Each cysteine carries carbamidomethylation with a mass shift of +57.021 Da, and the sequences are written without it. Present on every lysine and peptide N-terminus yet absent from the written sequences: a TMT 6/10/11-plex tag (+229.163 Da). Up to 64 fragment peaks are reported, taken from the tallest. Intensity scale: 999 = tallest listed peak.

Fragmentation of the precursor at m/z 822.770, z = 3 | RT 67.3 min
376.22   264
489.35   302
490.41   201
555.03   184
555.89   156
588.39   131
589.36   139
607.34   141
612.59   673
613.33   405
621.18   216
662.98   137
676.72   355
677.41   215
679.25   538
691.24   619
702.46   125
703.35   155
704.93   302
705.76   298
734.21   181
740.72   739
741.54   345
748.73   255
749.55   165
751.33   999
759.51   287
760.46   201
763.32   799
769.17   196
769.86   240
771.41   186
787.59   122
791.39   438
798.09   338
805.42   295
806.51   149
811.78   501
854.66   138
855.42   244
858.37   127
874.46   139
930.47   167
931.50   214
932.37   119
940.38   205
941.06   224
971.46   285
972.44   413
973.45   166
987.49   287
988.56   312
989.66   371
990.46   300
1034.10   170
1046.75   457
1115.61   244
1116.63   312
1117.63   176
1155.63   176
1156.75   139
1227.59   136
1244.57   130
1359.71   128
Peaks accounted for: {"376.22": "y1", "489.35": "y2", "588.39": "y3", "702.46": "y4", "759.51": "y5", "930.47": "y7", "987.49": "y8", "1115.61": "y10", "748.73": "y13²⁺", "805.42": "y14²⁺", "771.41": "b5", "858.37": "b6", "971.46": "b7", "555.03": "b8²⁺", "612.59": "b9²⁺", "676.72": "b10²⁺", "704.93": "b11²⁺", "740.72": "b12²⁺", "769.17": "b13²⁺", "854.66": "b15²⁺", "940.38": "b17²⁺", "989.66": "b18²⁺", "855.42": "y6-H2O"}
Peptide call: GNPICSLHDQGAGGNGNVLK
Posterior probability: 99%
Chemical formula: C98[13C]8H174N30[15N]2O33S | Matched intensity: 36% | Backbone bonds with an ion: 14 of 19 | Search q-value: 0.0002 | Protein match: Phosphoribosylformylglycinamidine synthase (PFAS, O15067)

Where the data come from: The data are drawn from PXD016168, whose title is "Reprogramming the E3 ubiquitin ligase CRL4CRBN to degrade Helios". The sample was prepared from Homo sapiens. Conditions of this sample: run type: fraction series; strain: Jurkat; material: cells; health: T-cell acute lymphoblastic leukemia cell line; time: 4 hours; tmt channels: vehicle (DMSO) x3, ALV1 1 µM, ALV2 1 µM; fraction: 5. Proteins were cut into peptides with trypsin. The measurements used Orbitrap Fusion Lumos as the mass spectrometer and CID for fragmentation. Fragment m/z values are accurate only to about 0.5.